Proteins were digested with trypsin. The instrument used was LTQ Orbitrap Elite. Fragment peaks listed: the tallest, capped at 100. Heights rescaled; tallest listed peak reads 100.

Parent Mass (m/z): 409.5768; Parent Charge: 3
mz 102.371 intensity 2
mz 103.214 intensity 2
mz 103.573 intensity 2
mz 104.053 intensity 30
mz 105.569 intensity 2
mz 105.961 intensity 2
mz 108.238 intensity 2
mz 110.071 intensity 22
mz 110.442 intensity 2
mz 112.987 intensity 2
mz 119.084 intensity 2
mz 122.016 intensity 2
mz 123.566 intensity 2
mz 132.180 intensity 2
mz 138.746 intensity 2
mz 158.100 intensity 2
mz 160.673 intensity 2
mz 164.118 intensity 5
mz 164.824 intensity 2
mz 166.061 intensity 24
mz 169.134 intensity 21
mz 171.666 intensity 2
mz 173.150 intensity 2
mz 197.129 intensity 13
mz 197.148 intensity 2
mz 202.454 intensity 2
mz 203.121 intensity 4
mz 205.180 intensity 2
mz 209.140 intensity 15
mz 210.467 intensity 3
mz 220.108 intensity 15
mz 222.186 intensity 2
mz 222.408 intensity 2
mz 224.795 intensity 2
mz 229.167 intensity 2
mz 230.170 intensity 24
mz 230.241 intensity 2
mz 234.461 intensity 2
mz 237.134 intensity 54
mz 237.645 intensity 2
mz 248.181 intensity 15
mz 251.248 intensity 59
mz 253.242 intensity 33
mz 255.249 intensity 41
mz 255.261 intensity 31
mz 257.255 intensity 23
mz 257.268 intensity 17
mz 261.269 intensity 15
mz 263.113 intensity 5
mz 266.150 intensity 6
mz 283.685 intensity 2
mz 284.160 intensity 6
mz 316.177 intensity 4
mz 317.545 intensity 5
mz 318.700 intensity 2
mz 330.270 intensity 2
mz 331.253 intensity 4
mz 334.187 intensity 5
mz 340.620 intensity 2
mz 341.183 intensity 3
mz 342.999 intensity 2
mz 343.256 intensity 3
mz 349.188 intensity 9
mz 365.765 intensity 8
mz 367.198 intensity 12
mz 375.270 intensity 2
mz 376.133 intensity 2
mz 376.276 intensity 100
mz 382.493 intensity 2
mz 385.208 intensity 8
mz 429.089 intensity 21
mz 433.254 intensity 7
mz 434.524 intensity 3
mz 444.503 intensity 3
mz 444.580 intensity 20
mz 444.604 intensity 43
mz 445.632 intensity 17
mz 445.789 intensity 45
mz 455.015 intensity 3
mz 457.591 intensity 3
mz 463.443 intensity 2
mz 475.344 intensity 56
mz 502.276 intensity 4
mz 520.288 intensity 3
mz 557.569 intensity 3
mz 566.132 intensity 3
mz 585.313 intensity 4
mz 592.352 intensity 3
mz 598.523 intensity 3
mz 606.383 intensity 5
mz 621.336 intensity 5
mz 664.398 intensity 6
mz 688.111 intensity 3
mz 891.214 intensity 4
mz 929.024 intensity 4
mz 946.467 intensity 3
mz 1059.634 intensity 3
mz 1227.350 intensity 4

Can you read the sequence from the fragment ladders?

For precursor m/z 409.5768 and charge 3+: neutral mass 1225.709 Da.

With water plus a proton (19.018) as the starting point, the y ladder from the C-terminus reads:
y1 376.276: +357.258 = K(+229.16)
y2 475.344: +99.068 = V
y3 606.383: +131.039 = M
From the final y ion to the full peptide (MH+): 620.33 = a gap of unknown composition

b ions in order from the N-terminus, measured from a proton (1.007):
b2 237.134: +236.127 = a gap that fits H + V (order open)
b3 334.187: +97.053 = P
b4 433.254: +99.067 = V
b5 520.288: +87.034 = S
b6 621.336: +101.048 = T
Step from the final b ion to the whole peptide (MH+ - H2O): 587.37 = a gap of unknown composition

These steps get as far as [236.127]PVSTMVK[+229.1629], leaving the gaps open.

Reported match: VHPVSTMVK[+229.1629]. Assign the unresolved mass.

236.127: VH, 236.127 by calculation
Peptide mass: 1225.706 Da (calculated).

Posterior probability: 99%
Explained peaks: 104.053: Imm-M | 110.071: Imm-H | 209.140: a2 | 230.170: intact tag | 237.134: b2 | 266.150: int. PVS-H2O | 284.160: int. PVS | 316.177: b3-H2O | 334.187: b3 | 376.276: y1 | 385.208: int. PVST | 433.254: b4 | 475.344: y2 | 502.276: b5-H2O | 520.288: b5 | 606.383: y3 | 621.336: b6